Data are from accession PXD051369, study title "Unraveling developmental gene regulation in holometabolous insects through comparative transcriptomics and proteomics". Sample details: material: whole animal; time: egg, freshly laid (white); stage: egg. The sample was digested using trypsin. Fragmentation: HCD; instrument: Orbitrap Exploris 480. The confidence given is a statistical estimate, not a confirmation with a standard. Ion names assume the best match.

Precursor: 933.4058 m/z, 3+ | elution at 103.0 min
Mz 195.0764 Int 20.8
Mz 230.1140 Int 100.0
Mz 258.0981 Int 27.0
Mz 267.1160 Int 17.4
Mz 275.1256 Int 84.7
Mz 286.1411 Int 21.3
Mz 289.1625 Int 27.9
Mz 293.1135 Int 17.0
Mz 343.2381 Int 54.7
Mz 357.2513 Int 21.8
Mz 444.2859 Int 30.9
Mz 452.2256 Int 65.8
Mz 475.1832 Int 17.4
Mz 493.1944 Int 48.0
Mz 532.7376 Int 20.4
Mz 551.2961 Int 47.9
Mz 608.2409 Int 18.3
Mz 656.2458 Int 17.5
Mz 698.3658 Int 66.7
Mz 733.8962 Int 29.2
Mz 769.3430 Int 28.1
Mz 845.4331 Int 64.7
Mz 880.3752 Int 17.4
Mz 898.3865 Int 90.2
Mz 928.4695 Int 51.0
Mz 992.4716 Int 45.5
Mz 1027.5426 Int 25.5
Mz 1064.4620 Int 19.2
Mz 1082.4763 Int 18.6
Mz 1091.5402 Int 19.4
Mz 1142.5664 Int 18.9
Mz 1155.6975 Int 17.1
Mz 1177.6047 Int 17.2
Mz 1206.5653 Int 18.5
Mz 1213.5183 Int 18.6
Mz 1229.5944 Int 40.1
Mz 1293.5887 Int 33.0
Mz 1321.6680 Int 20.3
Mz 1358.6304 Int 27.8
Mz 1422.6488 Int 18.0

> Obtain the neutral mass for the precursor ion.
Subtract 1.00728 from the m/z and multiply the result by 3: 2797.196 Da.

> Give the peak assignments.
y2 +NR 289.1625, y3 +Y 452.2256, y4 +V 551.2961, y5 +F 698.3658, y6 +F 845.4331, y7 +M[Oxidation] 992.4716, y8 +V 1091.5402, y9 +D 1206.5653, y10 +S 1293.5887, y11 +E 1422.6488, b2 +HH 275.1256, b3 +W[Dioxidation] 493.1944, b5 +YL 769.3430, b6 +E 898.3865, b8 +PS 1082.4763, b9 +M 1213.5183, y7-CH4SO 928.4695, y8-CH4SO 1027.5426, y9-CH4SO 1142.5664, y10-CH4SO 1229.5944, b3-H2O 475.1832, b6-H2O 880.3752, b8-H2O 1064.4620, b8-H2O(2+) 532.7376, internal YE 293.1135, internal PSMYE 608.2409

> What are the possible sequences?
1. HHW[Dioxidation]YLEPSMYESDVM[Oxidation]FFVYNR (probable, 90%)

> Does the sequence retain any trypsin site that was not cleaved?
Zero missed sites.

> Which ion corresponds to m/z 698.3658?
Ion: y5. m/z: 698.3658. Corresponds to the last 5 residues (FVYNR), charge 1+.

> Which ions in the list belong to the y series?
y2, y3, y4, y5, y6, y7, y8, y9, y10 and y11.